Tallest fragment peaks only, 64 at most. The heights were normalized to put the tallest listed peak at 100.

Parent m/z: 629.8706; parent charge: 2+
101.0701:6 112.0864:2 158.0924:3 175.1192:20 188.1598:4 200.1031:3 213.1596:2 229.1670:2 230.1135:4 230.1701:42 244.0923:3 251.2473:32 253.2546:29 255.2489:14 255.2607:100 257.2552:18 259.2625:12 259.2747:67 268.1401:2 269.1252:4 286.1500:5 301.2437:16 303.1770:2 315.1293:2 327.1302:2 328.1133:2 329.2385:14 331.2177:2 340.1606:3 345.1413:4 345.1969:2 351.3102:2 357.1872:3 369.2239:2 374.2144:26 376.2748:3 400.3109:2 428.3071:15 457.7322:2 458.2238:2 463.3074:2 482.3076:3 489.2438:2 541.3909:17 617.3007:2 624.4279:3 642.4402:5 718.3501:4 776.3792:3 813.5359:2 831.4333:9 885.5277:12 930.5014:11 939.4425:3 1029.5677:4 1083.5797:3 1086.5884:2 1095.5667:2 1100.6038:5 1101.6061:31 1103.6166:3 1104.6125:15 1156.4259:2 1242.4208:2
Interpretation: (+229.16)-VVLTQDAQR, probability 0.99
Mods: a TMT 6/10/11-plex tag on the N-terminus
Calculated mass: 1257.7244 Da
Matched intensity: 37%
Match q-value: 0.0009
Protein: Ras-related protein Rab-35 (MGAL_10B049408, A0A8B6G941)
Location: 129-137
Species: Mytilus galloprovincialis
Precursor neutral mass: 1257.727 Da
Order taken from the database: none
Marked peaks:
101.0701 6 imm Q
112.0864 2 imm R-17
158.0924 3 y1-17
175.1192 20 y1
188.1598 4 n/a
200.1031 3 n/a
213.1596 2 n/a
229.1670 2 n/a
230.1135 4 n/a
230.1701 42 cleaved tag
244.0923 3 n/a
251.2473 32 n/a
253.2546 29 n/a
255.2489 14 n/a
255.2607 100 n/a
257.2552 18 n/a
259.2625 12 n/a
259.2747 67 n/a
268.1401 2 n/a
269.1252 4 n/a
286.1500 5 y2-17
301.2437 16 a1
303.1770 2 y2
315.1293 2 internal-QDA
327.1302 2 internal-TQD-18
328.1133 2 n/a
329.2385 14 b1
331.2177 2 n/a
340.1606 3 n/a
345.1413 4 internal-TQD
345.1969 2 n/a
351.3102 2 n/a
357.1872 3 y3-17
369.2239 2 n/a
374.2144 26 y3
376.2748 3 n/a
400.3109 2 a2
428.3071 15 b2
457.7322 2 n/a
458.2238 2 internal-LTQD
463.3074 2 n/a
482.3076 3 n/a
489.2438 2 y4
541.3909 17 b3
617.3007 2 y5
624.4279 3 b4-18
642.4402 5 b4
718.3501 4 y6
776.3792 3 n/a
813.5359 2 n/a
831.4333 9 y7
885.5277 12 b6
930.5014 11 y8
939.4425 3 n/a
1029.5677 4 n/a
1083.5797 3 n/a
1086.5884 2 n/a
1095.5667 2 n/a
1100.6038 5 n/a
1101.6061 31 n/a
1103.6166 3 n/a
1104.6125 15 n/a
1156.4259 2 n/a
1242.4208 2 n/a

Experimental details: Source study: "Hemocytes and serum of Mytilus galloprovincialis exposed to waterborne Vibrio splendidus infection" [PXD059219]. Species: Mytilus galloprovincialis. Recorded for this sample: run type: fraction series; material: hemocytes; tmt mix: 5 control and 5 Vibrio splendidus infected pools; fraction: high pH fraction 4. Digested with trypsin. MS used: LTQ Orbitrap Elite.